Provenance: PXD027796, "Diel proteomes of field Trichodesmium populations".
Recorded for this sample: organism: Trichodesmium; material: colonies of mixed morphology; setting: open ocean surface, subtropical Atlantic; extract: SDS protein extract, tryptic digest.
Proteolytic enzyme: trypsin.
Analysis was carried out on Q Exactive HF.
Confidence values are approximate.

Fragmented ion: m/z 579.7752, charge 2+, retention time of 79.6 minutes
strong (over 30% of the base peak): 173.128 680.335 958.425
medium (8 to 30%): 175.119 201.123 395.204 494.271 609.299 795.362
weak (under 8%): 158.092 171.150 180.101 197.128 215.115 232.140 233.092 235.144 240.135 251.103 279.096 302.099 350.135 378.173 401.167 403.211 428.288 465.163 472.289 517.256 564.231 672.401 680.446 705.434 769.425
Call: TVYDADVYGR
Estimated probability: 0.99
Mods: none
Molecular formula: C51H75N13O18
Calculated monoisotopic mass: 1157.5353 Da
Precursor mass error: +0.5 ppm
Share of listed intensity explained: 90%
Cleavages seen: 8 of 9
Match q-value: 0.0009
Residues whose order the peaks leave open: T1-V2
Assignments: 173.128: a2, 958.425: y8, 680.335: y6, 494.271: y4, 795.362: y7, 201.123: b2, 395.204: y3, 609.299: y5, 175.119: y1, 279.096: internal YD, 378.173: y3-NH3, 465.163: internal YDAD, 251.103: internal YD-CO, 302.099: internal DAD, 232.140: y2, 401.167: internal DADV, 158.092: y1-NH3, 215.115: y2-NH3, 350.135: internal YDA